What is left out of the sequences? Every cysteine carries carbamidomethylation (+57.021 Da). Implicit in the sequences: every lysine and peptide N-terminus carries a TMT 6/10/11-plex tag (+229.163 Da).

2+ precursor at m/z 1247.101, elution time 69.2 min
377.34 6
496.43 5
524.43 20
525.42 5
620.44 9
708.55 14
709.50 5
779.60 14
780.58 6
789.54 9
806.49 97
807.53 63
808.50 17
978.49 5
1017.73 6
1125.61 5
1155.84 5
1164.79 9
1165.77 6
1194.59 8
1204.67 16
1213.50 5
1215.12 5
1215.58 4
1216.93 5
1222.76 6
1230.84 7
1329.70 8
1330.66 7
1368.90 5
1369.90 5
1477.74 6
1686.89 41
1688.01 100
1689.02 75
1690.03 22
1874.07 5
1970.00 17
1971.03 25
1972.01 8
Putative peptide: FFPSVPLFGFFGN(+0.98)GEIGCDR - near certain
Mods: deamidation on N13 | Formula: C115[13C]4H166N25[15N]O31S | Calculated mass: 2492.2038 Da | Explained intensity: 73% | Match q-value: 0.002 | Source protein: F-box only protein 22 (Fbxo22, Q78JE5) | Species: Mus musculus | Precursor neutral mass: 2492.187 Da
What each peak is: 620.44 y5+ | 806.49 y7+ | 978.49 y9+ | 1125.61 y10+ | 1329.70 y12+ | 1686.89 y15+ | 1970.00 y18+ | 377.34 b1+ | 524.43 b2+ | 708.55 b4+ | 1017.73 b7+ | 1164.79 b8+ | 1368.90 b10+ | 1688.01 b13+ | 1874.07 b15+ | 789.54 b5-H2O+ | 496.43 a2+ | 779.60 a5+ | 525.42 b2+ 13C | 709.50 b4+ 13C | 1165.77 b8+ 13C | 1330.66 y12+ 13C | 1369.90 b10+ 13C | 1689.02 b13+ 13C | 1971.03 y18+ 13C

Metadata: The biological material was derived from Mus musculus. Recorded for this sample: material: cerebral cortex; time: adult; extract: N-glycopeptides (HILIC and multi-lectin enrichment, PNGase F deglycosylated); fraction: 15. Proteins were digested with trypsin. Setup: Orbitrap Fusion Lumos, CID. Fragment masses are of low resolution, good to about 0.5 m/z.